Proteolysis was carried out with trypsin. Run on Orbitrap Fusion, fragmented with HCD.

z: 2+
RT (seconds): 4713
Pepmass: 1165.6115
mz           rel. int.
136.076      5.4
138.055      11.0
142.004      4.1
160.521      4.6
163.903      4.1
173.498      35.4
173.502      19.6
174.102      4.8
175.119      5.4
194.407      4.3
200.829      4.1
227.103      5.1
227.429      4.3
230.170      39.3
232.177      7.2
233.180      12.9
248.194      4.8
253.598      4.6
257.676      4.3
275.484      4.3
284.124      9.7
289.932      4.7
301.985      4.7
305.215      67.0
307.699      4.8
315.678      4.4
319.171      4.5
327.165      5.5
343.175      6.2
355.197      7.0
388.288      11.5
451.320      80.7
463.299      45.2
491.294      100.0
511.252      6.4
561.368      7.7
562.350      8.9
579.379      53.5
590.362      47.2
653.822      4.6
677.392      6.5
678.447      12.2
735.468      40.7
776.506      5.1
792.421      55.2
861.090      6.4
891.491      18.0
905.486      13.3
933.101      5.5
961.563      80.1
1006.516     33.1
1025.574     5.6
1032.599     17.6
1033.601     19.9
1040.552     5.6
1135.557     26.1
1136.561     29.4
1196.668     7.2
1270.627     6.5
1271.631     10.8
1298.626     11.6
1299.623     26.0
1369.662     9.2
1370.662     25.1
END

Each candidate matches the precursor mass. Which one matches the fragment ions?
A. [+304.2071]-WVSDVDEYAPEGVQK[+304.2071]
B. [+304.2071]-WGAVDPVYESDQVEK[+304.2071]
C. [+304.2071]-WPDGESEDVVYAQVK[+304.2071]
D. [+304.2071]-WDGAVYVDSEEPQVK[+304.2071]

[+304.2071]-WVSDVDEYAPEGVQK[+304.2071], choice A.

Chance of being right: 99%
Peak labels: imm(Y) = 136.076, internal PE = 227.103, internal PEG = 284.124, cleaved tag = 305.215, y1 = 451.320, a1 = 463.299, b1 = 491.294, internal PEGVQ = 511.252, y2-H2O = 561.368, y2-NH3 = 562.350, y2 = 579.379, b2 = 590.362, b3 = 677.392, y3 = 678.447, y4 = 735.468, b4 = 792.421, b5 = 891.491, y6 = 961.563, b6 = 1006.516, y7 = 1032.599, y7 M+1 = 1033.601, b7 = 1135.557, b7 M+1 = 1136.561, a8 = 1270.627, b8 = 1298.626, b9 = 1369.662